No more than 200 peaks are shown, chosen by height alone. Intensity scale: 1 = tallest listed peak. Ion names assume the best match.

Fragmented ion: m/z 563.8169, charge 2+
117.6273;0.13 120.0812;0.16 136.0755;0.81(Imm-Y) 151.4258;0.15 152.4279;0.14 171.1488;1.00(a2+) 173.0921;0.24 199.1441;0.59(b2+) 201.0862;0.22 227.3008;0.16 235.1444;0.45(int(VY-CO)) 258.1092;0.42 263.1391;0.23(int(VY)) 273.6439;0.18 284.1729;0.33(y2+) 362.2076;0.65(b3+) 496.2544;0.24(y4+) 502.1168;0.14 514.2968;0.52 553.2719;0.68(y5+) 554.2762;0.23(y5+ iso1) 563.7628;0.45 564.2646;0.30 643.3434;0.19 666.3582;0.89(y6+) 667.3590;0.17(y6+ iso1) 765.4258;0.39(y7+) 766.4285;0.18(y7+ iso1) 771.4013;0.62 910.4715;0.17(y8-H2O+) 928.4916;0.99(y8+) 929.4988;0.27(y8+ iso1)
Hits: {"VVYVIGPDHK": 0.99}
Modifications: none
Chemical formula: C53H83N13O14
Calculated monoisotopic mass: 1125.6182 Da
Precursor mass error: +0.9 ppm
Explained intensity: 67%
Cleavages seen: 6 of 9
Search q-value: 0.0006
Stretches of unproven order: P7-D8, H9-K10
Probably mixed in: AGEVQEPELR (2+), giving 258.1092 = b3+, 514.2968 = y4+, 643.3434 = y5+, 771.4013 = y6+

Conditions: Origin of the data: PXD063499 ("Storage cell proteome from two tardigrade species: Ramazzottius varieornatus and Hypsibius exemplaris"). Species listed for the study: Ramazzottius varieornatus and Hypsibius exemplaris. Recorded for this sample: material: storage cells; treatment: starved 48 h. The digestion used trypsin. Note that the data were acquired on Orbitrap Exploris 480 with HCD fragmentation.